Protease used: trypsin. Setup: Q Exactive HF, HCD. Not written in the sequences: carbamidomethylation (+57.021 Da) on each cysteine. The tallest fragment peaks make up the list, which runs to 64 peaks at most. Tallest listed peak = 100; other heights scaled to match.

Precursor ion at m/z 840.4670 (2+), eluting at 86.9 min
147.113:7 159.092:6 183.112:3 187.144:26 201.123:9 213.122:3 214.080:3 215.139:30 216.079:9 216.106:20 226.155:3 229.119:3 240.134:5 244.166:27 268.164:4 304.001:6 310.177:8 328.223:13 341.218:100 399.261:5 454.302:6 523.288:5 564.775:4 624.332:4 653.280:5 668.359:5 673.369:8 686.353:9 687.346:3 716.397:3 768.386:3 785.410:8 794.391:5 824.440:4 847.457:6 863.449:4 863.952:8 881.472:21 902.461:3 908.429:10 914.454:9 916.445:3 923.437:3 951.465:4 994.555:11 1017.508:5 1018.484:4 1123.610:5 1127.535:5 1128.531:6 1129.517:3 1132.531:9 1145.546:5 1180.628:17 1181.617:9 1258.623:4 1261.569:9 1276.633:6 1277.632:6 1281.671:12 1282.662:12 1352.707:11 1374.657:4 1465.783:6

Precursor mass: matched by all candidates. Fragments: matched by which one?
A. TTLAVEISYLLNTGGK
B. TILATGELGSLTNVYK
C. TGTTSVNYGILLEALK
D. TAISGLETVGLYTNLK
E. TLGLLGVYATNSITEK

Best fit: B

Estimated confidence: 99%
Assigned peaks: 147.113: y1, 310.177: y2, 523.288: y4, 624.332: y5, 881.472: y8, 994.555: y9, 1123.610: y10, 1180.628: y11, 1281.671: y12, 1352.707: y13, 1465.783: y14, 215.139: b2, 328.223: b3, 399.261: b4, 668.359: b7-H2O, 187.144: a2